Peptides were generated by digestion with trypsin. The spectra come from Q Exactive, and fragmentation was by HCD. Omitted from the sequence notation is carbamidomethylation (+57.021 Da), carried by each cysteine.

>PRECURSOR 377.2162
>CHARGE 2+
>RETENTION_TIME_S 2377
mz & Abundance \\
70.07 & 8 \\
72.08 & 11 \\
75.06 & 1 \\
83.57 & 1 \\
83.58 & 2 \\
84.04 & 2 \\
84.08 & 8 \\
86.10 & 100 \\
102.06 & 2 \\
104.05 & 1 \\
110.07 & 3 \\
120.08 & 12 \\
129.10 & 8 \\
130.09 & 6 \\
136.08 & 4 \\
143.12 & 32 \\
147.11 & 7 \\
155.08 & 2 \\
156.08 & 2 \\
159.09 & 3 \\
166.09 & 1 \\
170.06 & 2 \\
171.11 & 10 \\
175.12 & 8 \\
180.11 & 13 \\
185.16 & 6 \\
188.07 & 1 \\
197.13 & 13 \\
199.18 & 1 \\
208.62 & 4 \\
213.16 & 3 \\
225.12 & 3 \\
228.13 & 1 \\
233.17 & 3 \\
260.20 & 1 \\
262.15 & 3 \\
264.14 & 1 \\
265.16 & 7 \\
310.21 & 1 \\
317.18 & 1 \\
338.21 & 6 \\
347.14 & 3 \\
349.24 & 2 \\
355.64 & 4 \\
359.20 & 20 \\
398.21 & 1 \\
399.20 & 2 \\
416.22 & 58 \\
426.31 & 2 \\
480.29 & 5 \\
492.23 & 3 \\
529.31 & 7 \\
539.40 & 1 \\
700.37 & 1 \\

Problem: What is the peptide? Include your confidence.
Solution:
  [-17.0265]-QLLGPSR (firm)

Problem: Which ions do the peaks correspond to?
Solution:
70.07,imm. P
84.04,a1
86.10,imm. L/I
143.12,internal-LG-CO
155.08,internal-GP
171.11,internal-LG
175.12,y1
197.13,a2
208.62,y4^2
225.12,b2
262.15,y2
265.16,y5^2
310.21,a3
338.21,b3
359.20,y3
398.21,y4-H2O
399.20,y4-NH3
416.22,y4
529.31,y5

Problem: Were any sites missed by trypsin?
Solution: No site was missed.

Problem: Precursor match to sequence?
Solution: The expected m/z is 377.2163, making the error -0.3 ppm.